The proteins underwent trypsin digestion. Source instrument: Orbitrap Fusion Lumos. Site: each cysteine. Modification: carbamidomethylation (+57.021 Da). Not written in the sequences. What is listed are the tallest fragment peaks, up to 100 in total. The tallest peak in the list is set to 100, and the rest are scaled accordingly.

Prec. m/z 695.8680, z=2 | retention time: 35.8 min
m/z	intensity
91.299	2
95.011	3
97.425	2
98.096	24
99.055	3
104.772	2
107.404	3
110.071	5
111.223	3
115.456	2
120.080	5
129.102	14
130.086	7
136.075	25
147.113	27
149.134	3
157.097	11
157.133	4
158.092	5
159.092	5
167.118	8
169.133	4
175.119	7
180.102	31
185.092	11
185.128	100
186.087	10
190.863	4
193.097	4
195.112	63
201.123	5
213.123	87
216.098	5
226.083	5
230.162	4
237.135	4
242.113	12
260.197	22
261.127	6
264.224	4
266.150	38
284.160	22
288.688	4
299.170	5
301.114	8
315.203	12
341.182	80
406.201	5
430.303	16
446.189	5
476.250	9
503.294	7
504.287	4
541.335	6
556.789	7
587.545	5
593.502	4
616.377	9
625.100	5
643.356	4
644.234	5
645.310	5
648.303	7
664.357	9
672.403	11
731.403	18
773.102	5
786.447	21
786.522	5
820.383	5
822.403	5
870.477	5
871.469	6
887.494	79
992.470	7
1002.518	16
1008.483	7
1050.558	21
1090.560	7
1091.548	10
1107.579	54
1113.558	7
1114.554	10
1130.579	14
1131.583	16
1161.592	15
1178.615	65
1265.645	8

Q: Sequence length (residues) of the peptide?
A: Residue count: 13.

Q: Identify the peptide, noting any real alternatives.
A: (+26.02)-VSAGYTNNQGILK
Est. probability: 90%
Alternative assignments: nothing close

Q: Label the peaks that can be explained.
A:
- a2, 185.13
- b2, 213.12
- b4, 341.18
- y8, 887.49
- y11, 1178.62
- b2-H2O, 195.11
- y10, 1107.58
- b3-H2O, 266.15
- y1, 147.11
- imm. Y, 136.08
- a1, 98.10
- y2, 260.20
- b3, 284.16
- y9, 1050.56
- y7, 786.45
- y4, 430.30
- y11-NH3, 1161.59
- y1-H2O, 129.10
- y6, 672.40
- int. QG, 186.09
- y12, 1265.65
- y10-NH3, 1090.56
- y1-NH3, 130.09
- y5-NH3, 541.34
- int. QG-CO, 158.09
- int. TN, 216.10
- int. QGI, 299.17

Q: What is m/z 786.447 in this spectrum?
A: The ion y7 accounts for m/z 786.447: the last 7 residues (NNQGILK), charge 1+.

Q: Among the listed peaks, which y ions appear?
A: y1, y2, y4, y6, y7, y8, y9, y10, y11 and y12.